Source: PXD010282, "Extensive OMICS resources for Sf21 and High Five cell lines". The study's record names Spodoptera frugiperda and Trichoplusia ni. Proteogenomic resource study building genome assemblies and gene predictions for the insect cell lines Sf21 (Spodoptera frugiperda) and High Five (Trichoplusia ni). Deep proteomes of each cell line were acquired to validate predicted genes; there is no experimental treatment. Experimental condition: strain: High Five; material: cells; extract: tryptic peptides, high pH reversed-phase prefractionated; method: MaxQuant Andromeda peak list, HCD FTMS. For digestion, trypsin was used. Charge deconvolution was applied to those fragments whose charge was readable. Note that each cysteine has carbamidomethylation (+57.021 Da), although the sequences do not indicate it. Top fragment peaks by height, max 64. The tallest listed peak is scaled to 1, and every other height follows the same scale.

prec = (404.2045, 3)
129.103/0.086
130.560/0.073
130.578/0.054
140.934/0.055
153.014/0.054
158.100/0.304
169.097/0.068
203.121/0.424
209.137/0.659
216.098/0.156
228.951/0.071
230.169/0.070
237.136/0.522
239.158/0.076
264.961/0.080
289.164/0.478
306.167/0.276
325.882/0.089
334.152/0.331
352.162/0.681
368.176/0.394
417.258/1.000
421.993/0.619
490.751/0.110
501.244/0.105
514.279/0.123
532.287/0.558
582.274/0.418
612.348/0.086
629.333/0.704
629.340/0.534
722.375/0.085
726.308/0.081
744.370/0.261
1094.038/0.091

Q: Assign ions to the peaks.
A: 417.258 = y4, 532.287 = y5, 629.340 = y6, 744.370 = y7, 490.751 = y9++, 368.176 = b3, 582.274 = b5, 129.103 = y1-H2O, 514.279 = y5-H2O, 306.167 = y6-H2O++, 203.121 = a2, 237.136 = int VH, 352.162 = int HVD

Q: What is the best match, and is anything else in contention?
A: {"MVHVDPDGGRK": "high, 99%"}

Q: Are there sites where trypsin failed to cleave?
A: The sequence shows 1: after R10.

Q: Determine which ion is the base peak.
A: You are looking at y4 at m/z 417.258, which corresponds to the last 4 residues (GGRK), charge 1+.

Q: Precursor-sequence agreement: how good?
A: The error is -0.6 ppm relative to the theoretical m/z of 404.2048.

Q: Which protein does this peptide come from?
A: RNA helicase (LOC118268544, A0A9R0F6Q9, Spodoptera frugiperda), residues 638 to 648 (other genes whose proteins hold it: 2).